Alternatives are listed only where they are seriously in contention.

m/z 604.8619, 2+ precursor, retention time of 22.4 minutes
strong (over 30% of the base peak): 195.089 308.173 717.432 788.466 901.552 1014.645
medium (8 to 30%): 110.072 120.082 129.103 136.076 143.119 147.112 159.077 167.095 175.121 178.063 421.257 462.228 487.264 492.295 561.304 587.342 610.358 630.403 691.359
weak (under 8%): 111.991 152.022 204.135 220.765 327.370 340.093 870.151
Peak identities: 175.121 is y1, 630.403 is y6, 717.432 is y7, 788.466 is y8, 901.552 is y9, 1014.645 is y10, 195.089 is b2, 308.173 is b3, 421.257 is b4, 492.295 is b5, 167.095 is a2, 159.077 is AS internal, 110.072 is Imm-H
Hits:
- GHILASATLIGR | 99%
Modifications: none
Molecular formula: C53H93N17O15
Matched intensity: 68%
Bonds covered: 6 of 11
From protein: YbhB/YbcL family Raf kinase inhibitor-like protein (C3Y92_19600, A0A4V0YRC5)
Position in protein: 140-151

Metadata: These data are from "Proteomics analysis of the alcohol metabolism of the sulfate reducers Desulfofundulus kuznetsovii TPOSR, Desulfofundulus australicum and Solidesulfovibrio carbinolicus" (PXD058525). Experimental condition: material: cells; genotype: wild type; treatment: electron donor: methanol; dose: 20 mM; medium: sulfate basal medium with cobalt and vitamin B12; time: mid-exponential phase. The proteins had been digested by trypsin. Mass spectrometer: Orbitrap Exploris 480. Fragmentation method: HCD.